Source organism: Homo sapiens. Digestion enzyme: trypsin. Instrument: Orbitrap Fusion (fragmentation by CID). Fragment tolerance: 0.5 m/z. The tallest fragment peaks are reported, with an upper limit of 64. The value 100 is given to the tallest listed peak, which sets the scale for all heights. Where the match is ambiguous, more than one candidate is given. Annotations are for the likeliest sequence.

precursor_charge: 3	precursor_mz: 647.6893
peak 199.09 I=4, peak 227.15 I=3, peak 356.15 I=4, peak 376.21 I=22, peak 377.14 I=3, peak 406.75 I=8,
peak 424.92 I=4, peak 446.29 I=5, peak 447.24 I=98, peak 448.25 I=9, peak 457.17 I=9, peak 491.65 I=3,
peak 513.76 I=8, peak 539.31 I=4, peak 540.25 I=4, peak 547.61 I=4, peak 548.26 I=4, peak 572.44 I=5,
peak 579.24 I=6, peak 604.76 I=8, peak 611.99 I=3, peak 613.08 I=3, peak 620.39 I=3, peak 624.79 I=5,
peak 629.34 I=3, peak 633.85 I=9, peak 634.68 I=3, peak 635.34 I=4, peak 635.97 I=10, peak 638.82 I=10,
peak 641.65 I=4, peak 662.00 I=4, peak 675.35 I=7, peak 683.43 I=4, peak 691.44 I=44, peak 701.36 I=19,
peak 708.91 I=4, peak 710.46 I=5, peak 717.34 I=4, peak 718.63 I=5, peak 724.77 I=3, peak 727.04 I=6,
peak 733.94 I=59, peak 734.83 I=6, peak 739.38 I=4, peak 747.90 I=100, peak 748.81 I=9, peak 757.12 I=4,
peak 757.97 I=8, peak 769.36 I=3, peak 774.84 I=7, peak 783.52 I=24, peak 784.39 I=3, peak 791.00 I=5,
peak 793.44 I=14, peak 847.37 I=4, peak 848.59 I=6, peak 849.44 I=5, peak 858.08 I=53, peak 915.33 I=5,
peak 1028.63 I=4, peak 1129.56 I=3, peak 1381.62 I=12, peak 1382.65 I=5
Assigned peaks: y1 +K[TMT6plex] (376.21) | y2 +A (447.24) | y4 +DI (675.35) | y5(2+) +H (406.75) | y6(2+) +T (457.17) | y7(2+) +L (513.76) | y8(2+) +M (579.24) | y10(2+) +DE (701.36) | y11(2+) +L (757.97) | y12(2+) +A (793.44) | y13(2+) +E (858.08) | b2 +LL (227.15) | b3 +E (356.15) | b5 +AL (540.25) | b8 +DEM (915.33) | b9 +L (1028.63) | b10 +T (1129.56) | b11(2+) +H (633.85) | b12 +D (1381.62) | b12(2+) (691.44) | b13(2+) +I (747.90) | b14(2+) +A (783.52) | a2 (199.09) | y1+i (377.14) | y2+i (448.25) | b12+i (1382.65)
Peptide: LLEALDEMLTHDIAK[TMT6plex]
Match confidence: 0.99
PTMs: a TMT 6/10/11-plex tag on K15
Molecular formula: C83[13C]4H146N19[15N]O27S
Monoisotopic mass: 1940.0492 Da
Explained intensity: 67%
Bonds covered: 12 of 14
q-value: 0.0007
Precursor neutral mass: 1940.046 Da